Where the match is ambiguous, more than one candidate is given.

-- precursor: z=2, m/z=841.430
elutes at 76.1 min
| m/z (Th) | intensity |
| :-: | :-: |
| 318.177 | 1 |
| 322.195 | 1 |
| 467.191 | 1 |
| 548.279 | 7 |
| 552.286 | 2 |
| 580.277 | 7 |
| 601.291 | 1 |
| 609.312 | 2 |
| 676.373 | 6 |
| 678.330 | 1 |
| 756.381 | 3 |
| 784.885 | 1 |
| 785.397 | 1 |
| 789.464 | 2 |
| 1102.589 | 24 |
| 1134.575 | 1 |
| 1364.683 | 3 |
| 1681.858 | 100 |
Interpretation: LGFFDPESIKPEFR
Confidence: very high
Modifications: none; Matched intensity: 96%; Bonds covered: 8 of 13; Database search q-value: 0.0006; Peptide ends: one end was not made by the enzyme; Residues whose order the peaks leave open: P6-S8, P11-R14
Ions assigned:
1681.858 → precursor
1102.589 → y9
548.279 → y4
580.277 → b5
676.373 → y5
1364.683 → y11
756.381 → y12^2
609.312 → y10^2
789.464 → y6
318.177 → b3
1134.575 → b10
467.191 → internal-GFFD
784.885 → y13^2

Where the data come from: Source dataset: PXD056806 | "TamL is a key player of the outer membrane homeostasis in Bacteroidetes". Sample species: Flavobacterium johnsoniae. The sample: medium: CYE medium. Proteolysis: trypsin. Measured on timsTOF Pro.